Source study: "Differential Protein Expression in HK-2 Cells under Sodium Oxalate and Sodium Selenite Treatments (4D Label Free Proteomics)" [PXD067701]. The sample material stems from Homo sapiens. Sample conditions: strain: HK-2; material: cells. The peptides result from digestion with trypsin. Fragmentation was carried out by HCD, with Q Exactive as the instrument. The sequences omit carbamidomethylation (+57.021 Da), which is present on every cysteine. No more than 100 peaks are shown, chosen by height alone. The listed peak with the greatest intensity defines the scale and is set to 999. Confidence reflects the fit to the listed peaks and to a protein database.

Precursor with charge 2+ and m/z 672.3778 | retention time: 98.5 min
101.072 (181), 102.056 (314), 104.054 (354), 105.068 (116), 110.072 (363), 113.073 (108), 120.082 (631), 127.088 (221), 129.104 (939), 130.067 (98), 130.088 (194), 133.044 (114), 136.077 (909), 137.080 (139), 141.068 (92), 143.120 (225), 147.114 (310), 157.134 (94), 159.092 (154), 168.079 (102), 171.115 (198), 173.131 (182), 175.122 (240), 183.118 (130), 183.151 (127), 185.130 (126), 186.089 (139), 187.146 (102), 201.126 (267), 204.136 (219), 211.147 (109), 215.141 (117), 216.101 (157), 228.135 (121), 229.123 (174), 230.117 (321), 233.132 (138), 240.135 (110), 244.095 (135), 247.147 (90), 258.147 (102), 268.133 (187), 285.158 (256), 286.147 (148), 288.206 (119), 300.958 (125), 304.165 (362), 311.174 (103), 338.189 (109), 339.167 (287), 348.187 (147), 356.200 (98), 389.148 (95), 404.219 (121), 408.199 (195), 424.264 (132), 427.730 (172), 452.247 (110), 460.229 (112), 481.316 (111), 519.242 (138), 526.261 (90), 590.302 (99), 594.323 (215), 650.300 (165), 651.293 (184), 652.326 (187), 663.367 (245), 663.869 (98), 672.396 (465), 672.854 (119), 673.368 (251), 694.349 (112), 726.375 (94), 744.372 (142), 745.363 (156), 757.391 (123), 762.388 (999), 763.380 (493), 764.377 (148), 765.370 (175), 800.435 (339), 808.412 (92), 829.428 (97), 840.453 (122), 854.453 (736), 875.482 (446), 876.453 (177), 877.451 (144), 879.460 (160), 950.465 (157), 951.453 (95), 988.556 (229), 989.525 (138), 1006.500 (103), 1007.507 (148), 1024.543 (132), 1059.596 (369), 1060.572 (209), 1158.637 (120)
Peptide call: QGVALLPFVDER [99%]
Elemental formula: C61H98N16O18
Calculated monoisotopic mass: 1342.7245 Da
Explained intensity: 28%
Backbone bonds with an ion: 7 of 11
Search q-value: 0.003
From protein: 5'-3' exoribonuclease 2 (XRN2, Q9H0D6)
Protein positions: 645-656
Neutral mass: 1342.741 Da
Stretches of unproven order: Q1-G2, P7-D10
Ion assignments:
101.072,a1
102.056,Imm-E
120.082,Imm-F
168.079,b2-H2O
175.122,y1
186.089,b2
228.135,internal GVA
268.133,b3-NH3
285.158,b3
304.165,y2
338.189,b4-H2O
339.167,b4-NH3
356.200,b4
663.367,p-H2O^2
663.869,p-H2O^2+i
744.372,y6-H2O
745.363,y6-NH3
762.388,y6
875.482,y7
988.556,y8
1059.596,y9